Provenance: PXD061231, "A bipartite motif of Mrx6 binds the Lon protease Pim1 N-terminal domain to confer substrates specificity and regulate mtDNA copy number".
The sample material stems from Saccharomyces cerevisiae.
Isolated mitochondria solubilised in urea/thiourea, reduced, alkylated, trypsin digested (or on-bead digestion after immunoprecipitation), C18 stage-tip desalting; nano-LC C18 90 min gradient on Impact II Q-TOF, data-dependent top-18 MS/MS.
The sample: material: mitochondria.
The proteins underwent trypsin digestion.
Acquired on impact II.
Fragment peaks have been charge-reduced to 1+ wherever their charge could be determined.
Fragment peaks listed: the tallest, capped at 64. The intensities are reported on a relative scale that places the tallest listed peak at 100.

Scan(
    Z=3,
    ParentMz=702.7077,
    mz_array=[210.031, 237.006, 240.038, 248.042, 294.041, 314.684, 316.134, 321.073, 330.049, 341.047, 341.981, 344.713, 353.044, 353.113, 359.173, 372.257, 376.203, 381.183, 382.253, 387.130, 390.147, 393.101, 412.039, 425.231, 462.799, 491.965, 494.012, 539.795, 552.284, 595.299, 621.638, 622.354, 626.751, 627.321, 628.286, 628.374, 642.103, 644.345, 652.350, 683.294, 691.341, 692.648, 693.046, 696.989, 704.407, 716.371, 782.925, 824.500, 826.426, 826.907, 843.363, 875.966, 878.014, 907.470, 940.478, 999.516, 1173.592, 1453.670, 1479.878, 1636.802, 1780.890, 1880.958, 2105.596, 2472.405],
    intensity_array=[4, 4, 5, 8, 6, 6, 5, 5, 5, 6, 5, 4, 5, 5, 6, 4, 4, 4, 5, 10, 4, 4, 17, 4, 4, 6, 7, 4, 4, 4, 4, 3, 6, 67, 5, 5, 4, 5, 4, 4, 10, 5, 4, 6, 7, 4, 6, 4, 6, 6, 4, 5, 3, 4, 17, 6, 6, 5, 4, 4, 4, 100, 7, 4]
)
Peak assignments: 372.257: y3+, 595.299: y11++, 782.925: y14++, 826.426: y15++, 940.478: y17++, 627.321: y17+++
Potential peptides:
1) ILPMSYVLSVMNANNSKPK: fairly confident, 90%
Modified residues: none
Monoisotopic mass: 2105.1013 Da
Explained intensity: 21%
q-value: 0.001
Organism: Saccharomyces cerevisiae
Observed mass: 2105.101 Da